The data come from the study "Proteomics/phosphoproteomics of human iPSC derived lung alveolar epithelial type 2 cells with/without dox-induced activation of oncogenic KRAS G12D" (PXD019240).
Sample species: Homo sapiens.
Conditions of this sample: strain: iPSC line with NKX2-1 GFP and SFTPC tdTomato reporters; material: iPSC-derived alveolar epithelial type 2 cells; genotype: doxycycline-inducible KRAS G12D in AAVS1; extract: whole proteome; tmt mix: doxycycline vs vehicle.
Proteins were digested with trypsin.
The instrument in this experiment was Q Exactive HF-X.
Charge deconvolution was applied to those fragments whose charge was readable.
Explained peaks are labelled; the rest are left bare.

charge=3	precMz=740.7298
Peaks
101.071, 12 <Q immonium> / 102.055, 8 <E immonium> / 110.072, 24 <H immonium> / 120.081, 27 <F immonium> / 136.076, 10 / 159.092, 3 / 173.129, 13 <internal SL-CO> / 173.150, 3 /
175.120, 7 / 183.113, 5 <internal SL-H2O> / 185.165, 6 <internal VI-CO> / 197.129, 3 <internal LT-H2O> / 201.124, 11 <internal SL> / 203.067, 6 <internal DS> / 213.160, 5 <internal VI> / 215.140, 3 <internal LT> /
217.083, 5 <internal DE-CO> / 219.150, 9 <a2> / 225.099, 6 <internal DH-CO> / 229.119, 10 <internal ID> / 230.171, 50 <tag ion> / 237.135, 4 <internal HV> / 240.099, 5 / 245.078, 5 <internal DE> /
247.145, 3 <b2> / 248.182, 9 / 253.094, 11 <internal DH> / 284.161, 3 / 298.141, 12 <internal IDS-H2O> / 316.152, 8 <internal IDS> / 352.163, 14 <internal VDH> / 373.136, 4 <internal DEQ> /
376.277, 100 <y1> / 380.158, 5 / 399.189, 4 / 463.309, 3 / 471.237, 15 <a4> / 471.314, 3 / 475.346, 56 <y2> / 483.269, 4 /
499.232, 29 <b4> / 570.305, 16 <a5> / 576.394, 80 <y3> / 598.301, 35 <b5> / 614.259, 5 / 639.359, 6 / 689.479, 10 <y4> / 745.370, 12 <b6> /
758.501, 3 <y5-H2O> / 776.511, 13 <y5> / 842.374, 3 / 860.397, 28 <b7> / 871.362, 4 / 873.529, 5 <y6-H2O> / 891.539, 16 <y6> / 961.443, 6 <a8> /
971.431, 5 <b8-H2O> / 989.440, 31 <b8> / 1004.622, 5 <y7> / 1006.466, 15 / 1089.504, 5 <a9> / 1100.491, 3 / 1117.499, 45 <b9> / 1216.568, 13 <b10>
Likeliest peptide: FVDHVFDEQVIDSLTVK(+229.16) [very high]
Molecular formula: C99[13C]4H159N22[15N]O31 | Backbone bonds with an ion: 14 of 16 | From protein: Dolichyl-diphosphooligosaccharide--protein glycosyltransferase subunit 1 (RPN1, P04843) | Taxon: Homo sapiens | Neutral mass: 2219.168 Da